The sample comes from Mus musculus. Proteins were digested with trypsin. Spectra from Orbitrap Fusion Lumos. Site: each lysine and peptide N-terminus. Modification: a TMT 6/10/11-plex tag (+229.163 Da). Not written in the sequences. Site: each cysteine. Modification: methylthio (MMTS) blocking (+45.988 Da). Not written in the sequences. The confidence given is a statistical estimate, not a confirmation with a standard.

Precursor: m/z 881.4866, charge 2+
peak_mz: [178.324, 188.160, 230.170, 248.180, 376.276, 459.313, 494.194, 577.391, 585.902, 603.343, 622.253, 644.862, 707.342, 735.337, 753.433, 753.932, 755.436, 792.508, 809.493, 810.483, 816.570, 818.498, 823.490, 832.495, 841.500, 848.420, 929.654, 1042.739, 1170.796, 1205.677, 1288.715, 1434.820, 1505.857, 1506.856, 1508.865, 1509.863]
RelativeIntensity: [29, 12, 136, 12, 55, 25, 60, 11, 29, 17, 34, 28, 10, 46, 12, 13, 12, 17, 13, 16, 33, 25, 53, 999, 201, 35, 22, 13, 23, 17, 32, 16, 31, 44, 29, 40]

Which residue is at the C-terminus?
That is lysine (K).

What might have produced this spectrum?
CDQLIKT[Phospho]K
Probability correct: 99%

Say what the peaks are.
832.495 (prec-98^2), 230.170 (whole tag), 494.194 (b2), 376.276 (y1), 735.337 (b4), 848.420 (b5), 622.253 (b3), 816.570 (y3-98), 1288.715 (b7-98), 585.902 (y6-98^2), 644.862 (b7-98^2), 459.313 (y2-98), 1170.796 (y6-98), 929.654 (y4-98), 603.343 (b6^2), 1205.677 (b6), 1042.739 (y5-98), 707.342 (a4)